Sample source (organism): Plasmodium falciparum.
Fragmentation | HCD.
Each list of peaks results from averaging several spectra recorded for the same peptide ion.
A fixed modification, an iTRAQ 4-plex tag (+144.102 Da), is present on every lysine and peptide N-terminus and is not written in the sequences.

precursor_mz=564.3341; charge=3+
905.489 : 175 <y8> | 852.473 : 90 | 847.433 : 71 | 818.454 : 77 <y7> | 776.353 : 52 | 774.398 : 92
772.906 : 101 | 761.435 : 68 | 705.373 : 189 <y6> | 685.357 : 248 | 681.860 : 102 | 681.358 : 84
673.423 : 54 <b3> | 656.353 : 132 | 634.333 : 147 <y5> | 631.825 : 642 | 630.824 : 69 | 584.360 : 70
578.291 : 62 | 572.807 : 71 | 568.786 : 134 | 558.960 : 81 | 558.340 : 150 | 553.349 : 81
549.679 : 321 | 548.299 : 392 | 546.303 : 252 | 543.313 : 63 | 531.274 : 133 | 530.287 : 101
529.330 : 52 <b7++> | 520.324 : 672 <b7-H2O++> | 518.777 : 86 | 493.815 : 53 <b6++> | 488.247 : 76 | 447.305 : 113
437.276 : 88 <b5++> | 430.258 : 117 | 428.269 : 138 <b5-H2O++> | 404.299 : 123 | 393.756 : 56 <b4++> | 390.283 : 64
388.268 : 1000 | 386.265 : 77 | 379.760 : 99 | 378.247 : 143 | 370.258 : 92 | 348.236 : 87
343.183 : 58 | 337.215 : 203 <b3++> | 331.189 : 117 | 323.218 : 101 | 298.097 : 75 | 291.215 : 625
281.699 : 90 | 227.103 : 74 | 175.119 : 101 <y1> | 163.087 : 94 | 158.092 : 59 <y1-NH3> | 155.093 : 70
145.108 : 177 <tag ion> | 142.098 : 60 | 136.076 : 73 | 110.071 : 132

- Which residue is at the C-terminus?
  R = arginine.

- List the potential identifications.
  KQQISLATQMVR, high

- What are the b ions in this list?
  b3, b4, b5, b6 and b7.

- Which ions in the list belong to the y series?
  y1, y5, y6, y7 and y8.

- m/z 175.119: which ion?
  The m/z 175.119 peak is y1, meaning the last residue (R), charge 1+.